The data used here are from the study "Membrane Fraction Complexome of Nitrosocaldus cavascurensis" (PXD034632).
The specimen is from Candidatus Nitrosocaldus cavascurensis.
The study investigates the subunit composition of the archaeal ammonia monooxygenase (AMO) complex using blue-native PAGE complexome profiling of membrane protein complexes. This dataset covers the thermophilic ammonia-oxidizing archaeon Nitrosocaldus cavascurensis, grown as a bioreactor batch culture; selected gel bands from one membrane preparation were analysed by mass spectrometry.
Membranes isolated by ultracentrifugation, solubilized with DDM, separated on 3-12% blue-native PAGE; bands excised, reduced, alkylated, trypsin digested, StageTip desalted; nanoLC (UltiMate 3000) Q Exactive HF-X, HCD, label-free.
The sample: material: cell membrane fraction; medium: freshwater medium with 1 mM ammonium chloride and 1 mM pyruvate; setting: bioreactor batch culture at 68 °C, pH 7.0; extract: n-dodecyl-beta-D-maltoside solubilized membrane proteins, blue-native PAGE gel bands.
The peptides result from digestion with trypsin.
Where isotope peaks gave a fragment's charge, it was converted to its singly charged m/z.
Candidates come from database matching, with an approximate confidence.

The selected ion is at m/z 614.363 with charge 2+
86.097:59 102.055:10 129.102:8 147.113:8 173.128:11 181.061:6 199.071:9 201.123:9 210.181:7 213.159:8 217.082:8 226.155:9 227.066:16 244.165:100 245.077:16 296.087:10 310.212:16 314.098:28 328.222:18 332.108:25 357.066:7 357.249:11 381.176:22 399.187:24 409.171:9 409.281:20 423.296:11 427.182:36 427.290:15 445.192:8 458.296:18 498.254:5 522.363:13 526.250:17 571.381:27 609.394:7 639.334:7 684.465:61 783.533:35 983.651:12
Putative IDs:
1. EDSLVLITIPK (0.99)
Modifications: none
Chemical formula: C56H98N12O18
Theoretical neutral mass: 1226.7122 Da
Matched intensity: 80%
Protein: Putative Copper resistance D domain protein (NCAV_1576, A0A2K5ASY5)
Residues: 314-324
Measured neutral mass: 1226.711 Da
Peak identities:
86.097 59 imm(L/I)
102.055 10 a1
129.102 8 y1-H2O
147.113 8 y1
173.128 11 internal-SL-CO
181.061 6 n/a
199.071 9 n/a
201.123 9 internal-SL
210.181 7 n/a
213.159 8 internal-LV
217.082 8 a2
226.155 9 y2-H2O
227.066 16 b2-H2O
244.165 100 y2
245.077 16 b2
296.087 10 n/a
310.212 16 internal-LIT-H2O
314.098 28 b3-H2O
328.222 18 internal-LIT
332.108 25 b3
357.066 7 n/a
357.249 11 y3
381.176 22 n/a
399.187 24 n/a
409.171 9 n/a
409.281 20 n/a
423.296 11 n/a
427.182 36 b4-H2O
427.290 15 internal-VLIT
445.192 8 b4
458.296 18 y4
498.254 5 n/a
522.363 13 n/a
526.250 17 b5-H2O
571.381 27 y5
609.394 7 n/a
639.334 7 b6-H2O
684.465 61 y6
783.533 35 y7
983.651 12 y9